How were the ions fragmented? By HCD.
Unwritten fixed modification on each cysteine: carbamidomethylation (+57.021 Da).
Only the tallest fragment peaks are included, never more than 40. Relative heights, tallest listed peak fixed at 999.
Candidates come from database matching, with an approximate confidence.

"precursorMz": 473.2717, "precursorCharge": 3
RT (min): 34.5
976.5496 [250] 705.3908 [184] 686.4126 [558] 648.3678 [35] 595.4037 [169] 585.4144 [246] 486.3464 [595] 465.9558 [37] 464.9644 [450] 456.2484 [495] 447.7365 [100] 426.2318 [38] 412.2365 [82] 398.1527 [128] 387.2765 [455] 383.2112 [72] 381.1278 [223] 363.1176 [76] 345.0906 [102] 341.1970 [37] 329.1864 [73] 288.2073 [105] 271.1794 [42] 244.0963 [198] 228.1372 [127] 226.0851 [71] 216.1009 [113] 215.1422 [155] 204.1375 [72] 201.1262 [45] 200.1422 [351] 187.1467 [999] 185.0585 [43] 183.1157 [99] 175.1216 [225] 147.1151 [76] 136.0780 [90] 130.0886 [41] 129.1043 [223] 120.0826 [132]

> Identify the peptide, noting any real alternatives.
TINIGTIGHVAHGK (firm, 99%)

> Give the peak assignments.
129.1043 = y1-H2O, 130.0886 = y1-NH3, 147.1151 = y1, 187.1467 = a2, 204.1375 = y2, 215.1422 = b2, 329.1864 = b3, 341.1970 = y3, 412.2365 = y4, 648.3678 = y6, 705.3908 = y7, 976.5496 = y10

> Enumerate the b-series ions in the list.
b2 and b3.

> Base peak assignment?
Peak at m/z 187.1467, assigned a2: the first 2 residues (TI), charge 1+, minus CO.

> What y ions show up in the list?
y1, y2, y3, y4, y6, y7 and y10.